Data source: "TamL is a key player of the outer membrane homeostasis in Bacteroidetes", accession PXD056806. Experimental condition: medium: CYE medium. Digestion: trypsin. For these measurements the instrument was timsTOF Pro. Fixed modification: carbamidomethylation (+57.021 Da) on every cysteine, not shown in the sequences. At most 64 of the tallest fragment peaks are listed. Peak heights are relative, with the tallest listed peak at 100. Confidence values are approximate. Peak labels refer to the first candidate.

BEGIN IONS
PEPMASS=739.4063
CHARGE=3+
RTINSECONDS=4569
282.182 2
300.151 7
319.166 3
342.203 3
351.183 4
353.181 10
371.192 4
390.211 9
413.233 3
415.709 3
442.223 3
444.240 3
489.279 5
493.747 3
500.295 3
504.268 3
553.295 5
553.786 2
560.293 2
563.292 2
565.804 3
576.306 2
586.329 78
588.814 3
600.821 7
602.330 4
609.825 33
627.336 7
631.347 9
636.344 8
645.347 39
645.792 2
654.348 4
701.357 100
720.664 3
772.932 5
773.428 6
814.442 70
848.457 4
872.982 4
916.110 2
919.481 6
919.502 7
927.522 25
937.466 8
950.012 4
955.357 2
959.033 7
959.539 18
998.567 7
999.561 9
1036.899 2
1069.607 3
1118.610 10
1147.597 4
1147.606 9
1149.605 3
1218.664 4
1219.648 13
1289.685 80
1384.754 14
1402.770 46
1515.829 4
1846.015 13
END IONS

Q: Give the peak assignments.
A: y3 = 319.166, y4 = 390.211, y5 = 489.279, y6 = 586.329, y7 = 701.357, y7++ = 351.183, y8 = 814.442, y9 = 927.522, y10 = 998.567, y11 = 1069.607, y16++ = 772.932, y18++ = 872.982, y19 = 1846.015, y20++ = 959.033, b3 = 300.151, b4 = 371.192, b10 = 937.466, b12 = 1147.606, b13 = 1218.664, b13++ = 609.825, b14 = 1289.685, b14++ = 645.347, b15 = 1402.770, b16 = 1515.829, y20-H2O++ = 950.012, b4-H2O = 353.181, b7-H2O = 654.348, b10-H2O = 919.481, b13-H2O++ = 600.821, b14-H2O++ = 636.344, b15-H2O = 1384.754, int. API = 282.182, int. LID = 342.203, y16++ iso1 = 773.428

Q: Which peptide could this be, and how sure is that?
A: EGIATSIGHAPIAALIDPVAGSR (99%)

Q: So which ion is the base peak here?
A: That's y7 at m/z 701.357, in other words the last 7 residues (DPVAGSR), charge 1+.